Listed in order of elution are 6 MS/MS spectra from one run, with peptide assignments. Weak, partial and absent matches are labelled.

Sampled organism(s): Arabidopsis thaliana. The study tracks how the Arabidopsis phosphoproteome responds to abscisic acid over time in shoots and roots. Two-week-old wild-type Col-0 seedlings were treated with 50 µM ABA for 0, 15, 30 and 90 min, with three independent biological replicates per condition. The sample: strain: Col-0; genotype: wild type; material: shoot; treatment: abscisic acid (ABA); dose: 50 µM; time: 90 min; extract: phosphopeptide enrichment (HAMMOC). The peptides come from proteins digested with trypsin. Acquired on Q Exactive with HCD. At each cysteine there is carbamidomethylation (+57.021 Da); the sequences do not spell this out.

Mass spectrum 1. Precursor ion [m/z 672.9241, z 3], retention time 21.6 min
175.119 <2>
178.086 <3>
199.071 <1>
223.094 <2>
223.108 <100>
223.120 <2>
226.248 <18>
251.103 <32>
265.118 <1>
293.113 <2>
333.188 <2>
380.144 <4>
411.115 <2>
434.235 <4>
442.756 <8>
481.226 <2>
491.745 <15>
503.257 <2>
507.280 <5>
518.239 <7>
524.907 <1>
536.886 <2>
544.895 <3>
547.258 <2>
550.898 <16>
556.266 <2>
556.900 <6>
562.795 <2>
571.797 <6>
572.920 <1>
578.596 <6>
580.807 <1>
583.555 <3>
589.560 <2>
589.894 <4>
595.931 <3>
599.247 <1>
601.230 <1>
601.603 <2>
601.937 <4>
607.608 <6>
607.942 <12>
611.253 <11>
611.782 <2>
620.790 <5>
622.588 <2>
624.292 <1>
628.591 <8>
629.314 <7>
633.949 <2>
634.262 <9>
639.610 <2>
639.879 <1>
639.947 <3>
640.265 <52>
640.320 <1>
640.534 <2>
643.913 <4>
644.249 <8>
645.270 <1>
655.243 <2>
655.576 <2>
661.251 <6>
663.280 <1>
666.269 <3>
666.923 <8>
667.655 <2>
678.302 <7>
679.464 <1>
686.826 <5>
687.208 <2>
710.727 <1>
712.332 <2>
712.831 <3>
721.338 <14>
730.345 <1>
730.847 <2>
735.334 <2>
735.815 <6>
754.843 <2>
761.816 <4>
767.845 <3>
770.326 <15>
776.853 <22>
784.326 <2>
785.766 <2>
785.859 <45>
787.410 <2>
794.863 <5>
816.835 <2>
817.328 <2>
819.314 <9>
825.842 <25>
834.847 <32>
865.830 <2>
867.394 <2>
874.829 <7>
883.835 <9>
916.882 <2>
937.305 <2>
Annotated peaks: 175.119 y(1), 223.108 a(2), 251.103 b(2), 265.118 internal YE-CO, 293.113 internal YE, 333.188 y(3), 380.144 b(3), 434.235 y(4), 442.756 y(8)-H3PO4++, 491.745 y(8)++, 503.257 y(5)-H3PO4, 507.280 y(9)-H3PO4++, 547.258 y(9)-H2O++, 556.266 y(9)++, 571.797 y(10)-H3PO4++, 589.560 y(14)+++, 601.230 y(5), 611.782 y(10)-H2O++, 620.790 y(10)++, 629.314 y(11)-H3PO4++, 640.265 precursor-H3PO4+++, 643.913 y(15)+++, 644.249 y(15)+++ isotope, 666.923 precursor-H2O+++, 678.302 y(11)++, 686.826 y(12)-H3PO4++, 735.815 y(12)++, 770.326 y(13)-H3PO4++, 819.314 y(13)++, 834.847 y(14)-H3PO4++, 874.829 y(14)-H2O++, 883.835 y(14)++, 937.305 b(8)-H3PO4
Top hit: SYES[Phospho]DDEEPRKS[Phospho]TGTR [strong]

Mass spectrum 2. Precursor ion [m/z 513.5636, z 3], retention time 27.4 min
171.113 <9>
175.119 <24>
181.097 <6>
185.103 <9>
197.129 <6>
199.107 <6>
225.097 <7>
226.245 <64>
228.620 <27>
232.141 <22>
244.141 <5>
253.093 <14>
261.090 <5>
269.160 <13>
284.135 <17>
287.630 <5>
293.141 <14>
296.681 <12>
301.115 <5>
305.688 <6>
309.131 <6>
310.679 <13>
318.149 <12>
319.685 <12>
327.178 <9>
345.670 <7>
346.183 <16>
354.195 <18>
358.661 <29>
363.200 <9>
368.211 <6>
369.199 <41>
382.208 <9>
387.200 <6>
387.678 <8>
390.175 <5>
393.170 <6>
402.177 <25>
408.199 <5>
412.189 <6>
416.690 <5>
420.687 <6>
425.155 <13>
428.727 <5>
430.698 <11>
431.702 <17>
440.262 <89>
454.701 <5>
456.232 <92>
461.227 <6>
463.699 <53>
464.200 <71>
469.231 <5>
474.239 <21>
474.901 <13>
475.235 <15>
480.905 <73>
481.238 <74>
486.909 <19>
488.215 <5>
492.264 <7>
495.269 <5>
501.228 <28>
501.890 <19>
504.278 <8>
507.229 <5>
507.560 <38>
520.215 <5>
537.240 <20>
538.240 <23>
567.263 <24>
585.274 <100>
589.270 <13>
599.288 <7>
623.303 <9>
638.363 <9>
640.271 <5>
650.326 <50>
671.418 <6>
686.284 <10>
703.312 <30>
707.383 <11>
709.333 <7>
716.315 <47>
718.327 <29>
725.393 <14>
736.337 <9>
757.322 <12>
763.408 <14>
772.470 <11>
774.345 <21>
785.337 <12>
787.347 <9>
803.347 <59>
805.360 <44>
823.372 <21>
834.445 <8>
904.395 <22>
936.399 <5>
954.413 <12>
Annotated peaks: 171.113 internal PT-CO, 175.119 y(1), 181.097 internal PT-H2O, 185.103 y(3)++, 199.107 internal PT, 225.097 internal SH, 228.620 y(4)++, 232.141 y(2), 244.141 b(2), 261.090 internal ME, 269.160 b(5)-H3PO4++, 284.135 y(5)-H2O++, 293.141 y(5)++, 318.149 b(5)++, 319.685 b(6)-H3PO4++, 327.178 b(3)-H3PO4, 358.661 y(6)++, 363.200 b(7)-H3PO4++, 369.199 y(3), 393.170 y(7)-H2O++, 402.177 y(7)++, 412.189 b(7)++, 425.155 b(3), 440.262 b(4)-H3PO4, 456.232 y(4), 480.905 precursor-H3PO4+++, 481.238 precursor-H3PO4+++ isotope, 501.228 y(9)++, 507.560 precursor-H2O+++, 538.240 b(4), 567.263 y(5)-H2O, 585.274 y(5), 599.288 y(11)-H3PO4++, 638.363 b(6)-H3PO4, 716.315 y(6), 718.327 b(6)-H2O, 725.393 b(7)-H3PO4, 736.337 b(6), 785.337 y(7)-H2O, 803.347 y(7), 805.360 b(7)-H2O, 823.372 b(7), 904.395 y(8), 936.399 b(8)-H2O, 954.413 b(8)
Top hit: SRT[Phospho]LPTSMESHGR [strong]
Likely interfering peptide: NGHVEIIANDQGNR (3+), giving 309.131 b(3), 346.183 y(3), 408.199 b(4), 474.239 y(4), 537.240 b(5), 589.270 y(5), 650.326 b(6), 703.312 y(6), 763.408 b(7), 774.345 y(7), 834.445 b(8)

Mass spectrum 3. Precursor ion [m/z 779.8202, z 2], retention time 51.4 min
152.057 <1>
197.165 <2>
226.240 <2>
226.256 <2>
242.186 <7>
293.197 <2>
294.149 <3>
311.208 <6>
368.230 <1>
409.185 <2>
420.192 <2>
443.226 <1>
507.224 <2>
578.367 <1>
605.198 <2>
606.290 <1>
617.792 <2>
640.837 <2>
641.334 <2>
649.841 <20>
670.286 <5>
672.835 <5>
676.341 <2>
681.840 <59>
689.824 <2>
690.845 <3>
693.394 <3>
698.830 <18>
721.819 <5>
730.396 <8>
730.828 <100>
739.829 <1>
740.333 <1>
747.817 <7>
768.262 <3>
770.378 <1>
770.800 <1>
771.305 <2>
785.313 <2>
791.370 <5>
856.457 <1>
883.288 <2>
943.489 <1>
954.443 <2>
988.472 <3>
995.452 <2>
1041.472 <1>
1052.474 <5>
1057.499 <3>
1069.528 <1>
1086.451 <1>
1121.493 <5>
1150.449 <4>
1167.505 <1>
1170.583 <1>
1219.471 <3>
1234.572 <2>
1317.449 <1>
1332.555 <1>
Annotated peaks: 242.186 b(2), 294.149 y(2), 311.208 b(3)-H3PO4, 368.230 b(4)-H3PO4, 409.185 b(3), 420.192 y(4)-H3PO4, 507.224 y(5)-H3PO4, 578.367 b(6)-H3PO4, 605.198 y(5), 670.286 y(6)-H3PO4, 676.341 b(6), 693.394 b(7)-H3PO4, 730.828 precursor-H3PO4++, 747.817 precursor-CH4SO++, 768.262 y(6), 771.305 precursor-NH3++, 785.313 y(7)-H3PO4, 791.370 b(7), 856.457 b(8)-H3PO4, 883.288 y(7), 943.489 b(9)-H3PO4, 954.443 b(8), 995.452 y(9)-H3PO4, 1041.472 b(9), 1052.474 y(10)-H3PO4, 1086.451 y(10)-CH4SO, 1150.449 y(10), 1167.505 b(11)-H3PO4, 1219.471 y(11)-H3PO4, 1317.449 y(11), 1332.555 y(12)-H3PO4
Top hit: KIS[Phospho]GPLDYSGS[Phospho]M[Oxidation]K [very strong]

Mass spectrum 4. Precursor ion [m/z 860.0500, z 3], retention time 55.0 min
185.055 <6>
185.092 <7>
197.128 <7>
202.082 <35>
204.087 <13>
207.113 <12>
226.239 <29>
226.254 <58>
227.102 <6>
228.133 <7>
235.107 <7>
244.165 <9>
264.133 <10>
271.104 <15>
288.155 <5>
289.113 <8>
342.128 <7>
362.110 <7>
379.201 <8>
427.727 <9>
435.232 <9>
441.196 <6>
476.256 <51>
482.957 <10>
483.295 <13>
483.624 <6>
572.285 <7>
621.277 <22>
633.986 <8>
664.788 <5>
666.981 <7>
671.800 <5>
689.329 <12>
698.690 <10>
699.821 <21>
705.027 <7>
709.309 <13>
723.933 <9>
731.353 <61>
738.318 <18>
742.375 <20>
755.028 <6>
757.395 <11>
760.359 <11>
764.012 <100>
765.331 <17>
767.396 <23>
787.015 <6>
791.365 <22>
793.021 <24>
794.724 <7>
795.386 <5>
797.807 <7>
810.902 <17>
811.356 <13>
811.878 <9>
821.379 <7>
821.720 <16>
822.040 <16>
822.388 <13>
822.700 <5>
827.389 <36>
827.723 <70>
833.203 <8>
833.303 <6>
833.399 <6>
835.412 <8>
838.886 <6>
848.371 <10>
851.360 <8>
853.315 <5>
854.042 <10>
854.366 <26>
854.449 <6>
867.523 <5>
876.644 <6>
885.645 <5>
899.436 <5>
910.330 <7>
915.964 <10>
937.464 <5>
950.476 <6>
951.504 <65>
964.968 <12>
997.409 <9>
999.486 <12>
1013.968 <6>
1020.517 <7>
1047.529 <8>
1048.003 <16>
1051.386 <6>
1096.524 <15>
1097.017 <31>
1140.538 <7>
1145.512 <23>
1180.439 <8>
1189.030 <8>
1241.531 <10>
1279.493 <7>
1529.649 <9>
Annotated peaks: 185.055 b(2)-NH3, 202.082 b(2), 271.104 b(3)-H2O, 289.113 b(3), 362.110 internal PPS[Phospho], 379.201 y(6)++, 427.727 y(7)++, 435.232 y(3), 476.256 y(8)++, 671.800 y(11)++, 709.309 internal PPS[Phospho]PLH, 742.375 y(14)-H3PO4++, 757.395 y(6), 764.012 y(20)+++, 765.331 b(15)-H3PO4++, 791.365 y(14)++, 793.021 y(21)+++, 810.902 y(15)-H3PO4++, 827.389 precursor-H3PO4+++, 827.723 precursor-H3PO4+++ isotope, 854.042 precursor-H2O+++, 854.366 precursor-NH3+++, 854.449 y(7), 899.436 b(9)-H3PO4, 915.964 y(17)-H3PO4++, 951.504 y(8), 964.968 y(17)++, 997.409 b(9), 999.486 y(18)-H3PO4++, 1020.517 y(9)-H3PO4, 1048.003 y(19)-H3PO4++, 1096.524 y(20)-H3PO4++, 1097.017 y(20)-H3PO4++ isotope, 1145.512 y(20)++, 1189.030 y(21)++, 1529.649 b(15)-H3PO4
Top hit: NSSPPS[Phospho]PLHPAASHS[Phospho]PPPPQPYR [weak]; NSSPPS[Phospho]PLHPAAS[Phospho]HSPPPPQPYR [weak]
The fragments leave the site open.

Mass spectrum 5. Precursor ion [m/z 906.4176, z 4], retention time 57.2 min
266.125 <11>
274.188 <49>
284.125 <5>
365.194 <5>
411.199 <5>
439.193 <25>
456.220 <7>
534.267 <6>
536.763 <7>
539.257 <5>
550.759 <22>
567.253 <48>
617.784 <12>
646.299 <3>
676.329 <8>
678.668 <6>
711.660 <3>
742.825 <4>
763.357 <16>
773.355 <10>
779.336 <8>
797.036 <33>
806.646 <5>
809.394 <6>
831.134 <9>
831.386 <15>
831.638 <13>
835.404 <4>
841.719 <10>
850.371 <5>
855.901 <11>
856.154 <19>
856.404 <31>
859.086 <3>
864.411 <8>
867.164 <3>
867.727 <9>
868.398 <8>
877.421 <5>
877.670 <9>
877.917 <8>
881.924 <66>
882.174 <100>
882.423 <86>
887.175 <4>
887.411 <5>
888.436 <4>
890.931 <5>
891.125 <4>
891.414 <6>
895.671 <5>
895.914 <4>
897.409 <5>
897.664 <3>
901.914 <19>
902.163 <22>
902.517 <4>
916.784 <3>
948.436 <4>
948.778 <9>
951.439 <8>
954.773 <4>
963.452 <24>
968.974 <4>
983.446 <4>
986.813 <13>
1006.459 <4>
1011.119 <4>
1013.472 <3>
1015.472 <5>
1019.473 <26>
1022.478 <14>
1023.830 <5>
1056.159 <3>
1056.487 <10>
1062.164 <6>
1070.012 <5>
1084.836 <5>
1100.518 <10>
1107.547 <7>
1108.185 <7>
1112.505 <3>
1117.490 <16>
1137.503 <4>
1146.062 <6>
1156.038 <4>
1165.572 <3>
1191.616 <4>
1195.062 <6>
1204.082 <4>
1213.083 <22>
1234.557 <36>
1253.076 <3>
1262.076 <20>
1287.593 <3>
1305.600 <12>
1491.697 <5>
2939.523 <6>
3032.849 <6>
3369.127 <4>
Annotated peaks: 266.125 internal HQ, 274.188 y(2), 284.125 b(5)++, 365.194 internal VHQ, 411.199 a(4), 439.193 b(4), 534.267 internal PDALH, 539.257 a(5), 550.759 b(10)++, 567.253 b(5), 617.784 y(12)++, 646.299 b(6)-H2O, 676.329 y(6), 742.825 b(14)++, 763.357 y(7), 773.355 b(21)+++, 779.336 b(7), 797.036 b(22)+++, 831.134 y(31)++++, 831.386 y(31)++++ isotope, 831.638 y(31)++++ 2nd isotope, 841.719 y(24)+++, 850.371 b(8), 855.901 y(32)++++, 856.154 y(32)++++ isotope, 856.404 y(32)++++ 2nd isotope, 864.411 y(8), 867.727 b(24)+++, 881.924 precursor-H3PO4++++, 882.174 precursor-H3PO4++++ isotope, 882.423 precursor-H3PO4++++ 2nd isotope, 887.411 y(25)+++, 891.414 b(25)+++, 901.914 precursor-H2O++++, 902.163 precursor-NH3++++, 948.436 y(18)-H2O++, 948.778 y(27)+++, 951.439 y(9), 963.452 b(9), 1019.473 y(29)+++, 1022.478 y(10), 1062.164 y(30)+++, 1070.012 y(20)++, 1100.518 b(10), 1137.503 y(11), 1146.062 b(22)-H3PO4++, 1156.038 y(22)++, 1195.062 b(22)++, 1213.083 y(24)-H3PO4++, 1234.557 y(12), 1253.076 y(24)-H2O++, 1262.076 y(24)++, 1287.593 y(13)-H2O, 1305.600 y(13), 1491.697 y(15)
Top hit: SDVHQPDALHPDGDKPRVS[Phospho]SVAPDASTSGTEDVR [strong]; SDVHQPDALHPDGDKPRVSS[Phospho]VAPDASTSGTEDVR [very weak]
The fragments leave the site open.

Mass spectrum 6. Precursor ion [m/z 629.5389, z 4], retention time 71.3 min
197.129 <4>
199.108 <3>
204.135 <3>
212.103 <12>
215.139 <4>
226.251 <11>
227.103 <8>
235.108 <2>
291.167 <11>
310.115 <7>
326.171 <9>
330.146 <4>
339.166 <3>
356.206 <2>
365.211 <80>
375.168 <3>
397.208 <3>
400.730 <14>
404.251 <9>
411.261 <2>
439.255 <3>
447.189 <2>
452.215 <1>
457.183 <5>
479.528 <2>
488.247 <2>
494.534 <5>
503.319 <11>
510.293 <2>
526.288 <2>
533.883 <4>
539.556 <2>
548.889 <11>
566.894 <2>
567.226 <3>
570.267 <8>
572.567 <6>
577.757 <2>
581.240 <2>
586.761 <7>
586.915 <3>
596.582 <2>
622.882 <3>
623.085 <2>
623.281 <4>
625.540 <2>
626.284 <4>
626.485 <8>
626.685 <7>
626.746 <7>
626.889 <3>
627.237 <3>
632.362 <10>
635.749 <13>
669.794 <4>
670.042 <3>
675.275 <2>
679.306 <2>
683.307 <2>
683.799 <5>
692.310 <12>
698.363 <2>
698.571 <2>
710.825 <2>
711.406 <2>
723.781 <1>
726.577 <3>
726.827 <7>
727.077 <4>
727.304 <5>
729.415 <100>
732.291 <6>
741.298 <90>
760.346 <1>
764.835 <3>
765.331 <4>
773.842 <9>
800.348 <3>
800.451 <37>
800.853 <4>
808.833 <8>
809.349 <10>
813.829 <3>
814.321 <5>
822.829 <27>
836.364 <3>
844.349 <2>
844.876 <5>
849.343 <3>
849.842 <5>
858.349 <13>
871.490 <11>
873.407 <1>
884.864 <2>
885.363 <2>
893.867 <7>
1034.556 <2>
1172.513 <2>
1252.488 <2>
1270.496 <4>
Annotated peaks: 199.108 internal PE-CO, 204.135 y(2), 212.103 internal PN, 227.103 internal PE, 235.108 internal YA, 291.167 y(3), 310.115 b(3), 326.171 internal PEV, 356.206 y(7)-H2O++, 365.211 y(7)++, 375.168 internal PNY, 397.208 internal APEV, 400.730 y(8)++, 404.251 y(4), 439.255 internal PEVI, 457.183 b(4), 494.534 b(13)+++, 503.319 y(5), 526.288 internal PEVIS, 548.889 b(14)+++, 570.267 b(5), 572.567 b(15)+++, 586.761 b(11)-H3PO4++, 626.746 b(11)-H2O++, 627.237 b(11)-NH3++, 632.362 y(6), 635.749 b(11)++, 675.275 b(12)-H2O++, 692.310 b(13)-H3PO4++, 698.363 b(6), 711.406 y(7)-H2O, 729.415 y(7), 732.291 b(13)-H2O++, 741.298 b(13)++, 773.842 b(14)-H3PO4++, 800.451 y(8), 813.829 b(14)-H2O++, 814.321 b(14)-NH3++, 822.829 b(14)++, 844.876 b(16)-H3PO4++, 849.343 b(15)-H2O++, 849.842 b(15)-NH3++, 858.349 b(15)++, 871.490 y(9), 884.864 b(16)-H2O++, 885.363 b(16)-H2O++ isotope, 893.867 b(16)++, 1034.556 y(10), 1172.513 b(11)-H3PO4, 1252.488 b(11)-H2O, 1270.496 b(11)
Top hit: DGHFLKTS[Phospho]CGSPNYAAPEVISGK [weak]; DGHFLKT[Phospho]SCGSPNYAAPEVISGK [very weak]; DGHFLKTSCGS[Phospho]PNYAAPEVISGK [very weak]
The fragments leave the site open.